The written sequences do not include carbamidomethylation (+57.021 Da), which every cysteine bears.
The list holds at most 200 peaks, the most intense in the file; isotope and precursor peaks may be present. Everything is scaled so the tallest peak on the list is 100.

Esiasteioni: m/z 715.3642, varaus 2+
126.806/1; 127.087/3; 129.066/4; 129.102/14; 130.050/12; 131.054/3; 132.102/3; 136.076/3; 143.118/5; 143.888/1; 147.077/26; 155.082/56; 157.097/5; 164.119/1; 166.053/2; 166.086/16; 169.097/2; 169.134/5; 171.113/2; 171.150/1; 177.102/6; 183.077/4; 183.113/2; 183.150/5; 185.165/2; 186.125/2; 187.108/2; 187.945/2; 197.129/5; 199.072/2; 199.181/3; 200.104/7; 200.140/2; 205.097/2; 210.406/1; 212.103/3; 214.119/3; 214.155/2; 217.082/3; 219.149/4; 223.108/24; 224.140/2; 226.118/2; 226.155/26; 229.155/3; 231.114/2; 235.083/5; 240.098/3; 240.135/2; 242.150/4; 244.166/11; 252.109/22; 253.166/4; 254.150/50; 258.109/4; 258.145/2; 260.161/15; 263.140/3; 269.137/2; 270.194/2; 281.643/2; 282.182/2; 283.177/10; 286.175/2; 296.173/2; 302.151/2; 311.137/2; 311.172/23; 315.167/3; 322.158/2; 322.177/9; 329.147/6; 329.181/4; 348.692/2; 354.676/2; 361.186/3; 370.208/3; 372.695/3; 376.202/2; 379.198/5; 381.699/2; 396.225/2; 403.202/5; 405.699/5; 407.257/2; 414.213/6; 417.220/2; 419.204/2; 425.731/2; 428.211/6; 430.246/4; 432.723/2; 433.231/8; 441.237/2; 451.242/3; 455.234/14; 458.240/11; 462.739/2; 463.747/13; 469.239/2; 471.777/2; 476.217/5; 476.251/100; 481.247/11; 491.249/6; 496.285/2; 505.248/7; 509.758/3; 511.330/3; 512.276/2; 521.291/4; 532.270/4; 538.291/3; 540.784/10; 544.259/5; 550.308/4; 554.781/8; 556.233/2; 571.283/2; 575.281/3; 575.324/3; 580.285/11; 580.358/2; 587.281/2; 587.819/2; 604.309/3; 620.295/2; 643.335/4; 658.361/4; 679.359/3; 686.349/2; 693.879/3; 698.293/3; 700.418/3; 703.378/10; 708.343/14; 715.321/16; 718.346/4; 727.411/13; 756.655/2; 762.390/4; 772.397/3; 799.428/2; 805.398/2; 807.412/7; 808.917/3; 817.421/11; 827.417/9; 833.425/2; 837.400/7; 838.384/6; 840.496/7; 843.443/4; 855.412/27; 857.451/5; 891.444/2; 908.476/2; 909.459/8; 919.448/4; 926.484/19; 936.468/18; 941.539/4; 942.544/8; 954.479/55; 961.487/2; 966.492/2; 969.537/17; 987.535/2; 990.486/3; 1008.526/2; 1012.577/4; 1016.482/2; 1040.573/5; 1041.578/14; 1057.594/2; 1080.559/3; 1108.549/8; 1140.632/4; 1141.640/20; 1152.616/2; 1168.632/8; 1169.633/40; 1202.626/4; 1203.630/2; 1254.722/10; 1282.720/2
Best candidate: HNKAEQFVPGVGF
Estimated probability: 0.99
Other candidates: none
Calculated monoisotopic mass: 1428.7150 Da | Precursor error: -0.8 ppm | Protein: Cytochrome c oxidase subunit 6A, mitochondrial (cox-6A, Q20779) | Protein positions: 109-121 | Protein's organism: Caenorhabditis elegans | Measured neutral mass: 1428.714 Da | Residues whose order the peaks leave open: H1-N2, K3-A4
Peak labels:
mz,ion
476.251,y5
954.479,b8
254.150,int VPG
855.412,b7
223.108,y2
311.172,int PGVG
252.109,b2
926.484,a8
936.468,b8-18
166.086,y1
708.343,b6
580.285,b5
322.177,y3
827.417,a7
554.781,b10^2
433.231,b4-18
1108.549,b10
837.400,b7-18
428.211,b7^2
838.384,b7-17
329.147,int AEQ
379.198,y4
235.083,b2-17
476.217,int AEQF
329.181,int KAE
361.186,y4-18
451.242,b4
604.309,b11^2
575.324,y6
214.119,int GVG
1080.559,a10
419.204,b7-18^2
205.097,y2-18
833.425,y8-17
354.676,b6^2
961.487,y9-18
311.137,int AEQ-18

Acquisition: Biological source: Caenorhabditis elegans. Recorded for this sample: strain: syp-4::ha(ie29); gfp::cosa-1(meIs8); genotype: HA-tagged SYP-4, GFP-tagged COSA-1; material: meiotic nuclei from germline; time: young adult (48 hours after L1); medium: peptone-enriched nematode growth medium with E. coli OP50; treatment: bait: anti-HA antibody (SYP-4::HA); extract: anti-HA immunoprecipitation, in-gel digestion. The enzyme used for digestion was chymotrypsin.